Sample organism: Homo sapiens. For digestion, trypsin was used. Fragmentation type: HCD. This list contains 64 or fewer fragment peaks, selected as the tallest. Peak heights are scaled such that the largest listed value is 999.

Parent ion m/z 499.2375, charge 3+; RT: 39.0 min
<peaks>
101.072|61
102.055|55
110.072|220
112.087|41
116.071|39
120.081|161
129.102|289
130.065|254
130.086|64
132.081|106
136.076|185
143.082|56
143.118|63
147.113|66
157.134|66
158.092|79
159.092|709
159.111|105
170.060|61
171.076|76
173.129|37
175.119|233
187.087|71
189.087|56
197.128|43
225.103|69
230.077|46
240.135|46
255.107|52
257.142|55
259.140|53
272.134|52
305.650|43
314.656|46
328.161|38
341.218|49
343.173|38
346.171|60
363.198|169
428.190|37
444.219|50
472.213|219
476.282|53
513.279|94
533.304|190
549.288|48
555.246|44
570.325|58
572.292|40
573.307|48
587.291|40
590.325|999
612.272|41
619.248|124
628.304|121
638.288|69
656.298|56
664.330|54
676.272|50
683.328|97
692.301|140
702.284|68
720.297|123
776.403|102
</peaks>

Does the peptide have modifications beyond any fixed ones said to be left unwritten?
Yes (oxidation on M5).

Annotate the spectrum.
y6	590.325
immonium W	159.092
y1	175.119
b4	472.213
y5	533.304
y3	363.198
a6	692.301
b5	619.248
b6	720.297
y7	776.403
y1-NH3	158.092
int. ST-H2O	171.076
b6-H2O	702.284
y3-NH3	346.171
int. ST	189.087
b6-CH4SO	656.298
immonium E	102.055
y4	476.282
y2-NH3	259.140
b2	272.134
b2-NH3	255.107
a4	444.219
immonium R-NH3	112.087
b3	343.173

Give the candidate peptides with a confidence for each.
DRAEM[Oxidation]TWGGLSTR
Estimated confidence: confident, 99%

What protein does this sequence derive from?
DBH-like monooxygenase protein 1 (MOXD1, Q6UVY6), residues 449 to 461.

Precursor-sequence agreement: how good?
The computed m/z is 499.2368; the error is therefore +1.4 ppm.

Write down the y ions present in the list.
y1, y3, y4, y5, y6 and y7.

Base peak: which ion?
mz=590.325; ion=y6; description=the last 6 residues (GGLSTR), charge 1+